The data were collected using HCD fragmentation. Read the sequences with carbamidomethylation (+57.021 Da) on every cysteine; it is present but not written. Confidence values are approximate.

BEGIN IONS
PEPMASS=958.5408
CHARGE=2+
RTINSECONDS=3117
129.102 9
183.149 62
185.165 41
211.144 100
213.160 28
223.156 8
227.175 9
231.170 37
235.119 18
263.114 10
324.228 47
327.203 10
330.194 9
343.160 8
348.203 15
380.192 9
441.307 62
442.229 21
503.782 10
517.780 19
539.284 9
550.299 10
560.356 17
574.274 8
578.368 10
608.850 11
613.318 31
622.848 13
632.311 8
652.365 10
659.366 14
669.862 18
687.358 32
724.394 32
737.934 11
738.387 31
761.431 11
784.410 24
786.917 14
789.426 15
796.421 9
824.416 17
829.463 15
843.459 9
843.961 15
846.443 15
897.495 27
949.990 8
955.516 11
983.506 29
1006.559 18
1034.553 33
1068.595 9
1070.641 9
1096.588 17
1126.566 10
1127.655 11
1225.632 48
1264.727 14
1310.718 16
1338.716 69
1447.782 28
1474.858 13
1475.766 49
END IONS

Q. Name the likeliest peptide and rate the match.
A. VINDPIHGHIELHPLLV
Certainty: confident, 99%

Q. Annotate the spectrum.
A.
  231.170 y2 +LV
  441.307 y4 +PL
  578.368 y5 +H
  1070.641 y9
  1127.655 y10 +G
  1264.727 y11 +H
  1474.858 y13 +PI
  737.934 y13++
  213.160 b2 +VI
  327.203 b3 +N
  442.229 b4 +D
  539.284 b5 +P
  652.365 b6 +I
  789.426 b7 +H
  846.443 b8 +G
  983.506 b9 +H
  1096.588 b10 +I
  1225.632 b11 +E
  613.318 b11++
  1338.716 b12 +L
  669.862 b12++
  1475.766 b13 +H
  738.387 b13++
  786.917 b14++ +P
  843.459 b15++ +L
  185.165 a2
  761.431 a7
  955.516 a9
  1068.595 a10
  1310.718 a12
  1447.782 a13
  183.149 internal PI-CO
  211.144 internal PI
  227.175 internal LL
  235.119 internal HP
  324.228 internal PLL
  343.160 internal IND
  348.203 internal PIH
  380.192 internal HIE
  843.961 b15++ isotope